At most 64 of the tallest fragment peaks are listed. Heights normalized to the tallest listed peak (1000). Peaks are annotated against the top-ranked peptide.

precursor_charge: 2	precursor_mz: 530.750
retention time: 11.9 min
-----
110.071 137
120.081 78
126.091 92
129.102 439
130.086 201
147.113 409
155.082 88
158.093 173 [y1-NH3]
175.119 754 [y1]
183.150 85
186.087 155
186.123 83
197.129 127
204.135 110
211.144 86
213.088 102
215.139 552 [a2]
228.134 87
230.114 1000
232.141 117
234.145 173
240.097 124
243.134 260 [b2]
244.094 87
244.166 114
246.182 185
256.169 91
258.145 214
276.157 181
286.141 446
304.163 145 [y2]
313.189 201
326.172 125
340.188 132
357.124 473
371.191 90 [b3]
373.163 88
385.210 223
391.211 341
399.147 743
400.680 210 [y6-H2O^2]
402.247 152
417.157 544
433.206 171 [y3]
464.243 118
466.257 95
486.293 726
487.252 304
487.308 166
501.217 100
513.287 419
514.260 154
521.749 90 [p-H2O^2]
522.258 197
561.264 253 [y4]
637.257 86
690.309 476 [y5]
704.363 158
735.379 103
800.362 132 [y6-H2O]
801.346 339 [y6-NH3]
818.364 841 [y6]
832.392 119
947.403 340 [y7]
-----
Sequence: LEQEQEER
P(correct): 0.99
Molecular formula: C42H69N13O19
Monoisotopic mass: 1059.4833 Da
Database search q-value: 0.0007
Observed mass: 1059.485 Da

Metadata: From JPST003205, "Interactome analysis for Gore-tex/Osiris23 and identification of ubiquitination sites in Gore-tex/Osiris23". Sample source (organism): Drosophila melanogaster. The sample: strain: Schneider 2 (S2) cells; material: cultured cells; medium: Sf-900II serum-free medium. Peptides were produced with trypsin as the protease.